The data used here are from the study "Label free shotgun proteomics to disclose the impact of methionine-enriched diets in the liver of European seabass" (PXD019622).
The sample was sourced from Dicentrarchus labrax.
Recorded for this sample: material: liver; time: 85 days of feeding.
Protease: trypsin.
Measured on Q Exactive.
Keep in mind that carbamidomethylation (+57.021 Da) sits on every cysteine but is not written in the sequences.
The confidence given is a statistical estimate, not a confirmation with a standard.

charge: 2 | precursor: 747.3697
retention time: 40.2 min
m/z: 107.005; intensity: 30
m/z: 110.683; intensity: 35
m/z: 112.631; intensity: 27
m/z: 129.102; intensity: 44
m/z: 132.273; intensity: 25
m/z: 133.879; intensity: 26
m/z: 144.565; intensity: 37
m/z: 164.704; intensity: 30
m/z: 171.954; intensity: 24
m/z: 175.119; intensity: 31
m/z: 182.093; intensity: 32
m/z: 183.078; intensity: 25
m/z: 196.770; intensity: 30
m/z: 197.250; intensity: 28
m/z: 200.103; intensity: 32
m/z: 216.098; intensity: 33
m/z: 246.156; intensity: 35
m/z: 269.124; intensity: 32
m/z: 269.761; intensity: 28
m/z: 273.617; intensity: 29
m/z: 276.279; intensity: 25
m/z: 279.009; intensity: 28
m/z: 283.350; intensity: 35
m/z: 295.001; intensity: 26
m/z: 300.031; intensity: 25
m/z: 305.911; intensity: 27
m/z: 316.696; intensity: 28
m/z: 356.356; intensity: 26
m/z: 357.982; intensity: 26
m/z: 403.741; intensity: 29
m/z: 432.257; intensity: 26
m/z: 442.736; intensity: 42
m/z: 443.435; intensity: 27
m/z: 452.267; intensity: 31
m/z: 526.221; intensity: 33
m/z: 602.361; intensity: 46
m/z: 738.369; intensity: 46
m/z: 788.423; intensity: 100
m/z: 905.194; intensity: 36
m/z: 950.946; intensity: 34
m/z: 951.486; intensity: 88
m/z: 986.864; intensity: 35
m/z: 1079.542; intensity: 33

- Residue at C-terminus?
  Arginine, R.

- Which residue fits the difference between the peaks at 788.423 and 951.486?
  The step is 163.063; tyrosine (Y) has residue mass 163.063 and matches it.

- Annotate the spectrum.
  y1 +R (175.119), y2 +A (246.156), y4 +SV (432.257), y6 +GI (602.361), y8 +GE (788.423), y9 +Y (951.486), y10 +Q (1079.542), b2 +QA (200.103), b2-H2O (182.093), b2-NH3 (183.078), b3-H2O (269.124), b5-NH3 (526.221), precursor-H2O^2 (738.369)

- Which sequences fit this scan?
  {"QASQQYGEGISVAR": "very high, 99%"}